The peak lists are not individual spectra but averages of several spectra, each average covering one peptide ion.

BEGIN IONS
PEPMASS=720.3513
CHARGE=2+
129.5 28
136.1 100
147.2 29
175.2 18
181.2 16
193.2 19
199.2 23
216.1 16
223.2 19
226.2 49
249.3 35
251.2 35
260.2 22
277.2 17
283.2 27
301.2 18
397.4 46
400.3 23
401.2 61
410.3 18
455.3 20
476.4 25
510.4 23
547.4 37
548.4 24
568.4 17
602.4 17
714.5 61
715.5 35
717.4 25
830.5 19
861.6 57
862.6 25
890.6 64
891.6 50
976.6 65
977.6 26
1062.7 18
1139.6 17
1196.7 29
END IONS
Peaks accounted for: 136.1 -> imm Y; 147.2 -> y1; 216.1 -> a2; 226.2 -> b2-H2O; 260.2 -> y2; 283.2 -> b3-H2O; 301.2 -> b3; 397.4 -> y3; 510.4 -> y4; 714.5 -> y6; 715.5 -> y6 isotope; 861.6 -> y7; 862.6 -> y7 isotope; 976.6 -> y8; 977.6 -> y8 isotope; 1139.6 -> y9; 1196.7 -> y10
Likeliest peptide: ENGYDFGFLHIK
Est. probability: 99%
Calculated mass: 1438.6881 Da | Matched intensity: 51% | Backbone bonds with an ion: 9 of 11 | Stretches of unproven order: E1-N2, G7-F8

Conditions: The origin of the sample is Zea mays. For these spectra the fragmentation method was HCD. Fragment m/z values are accurate only to about 0.5.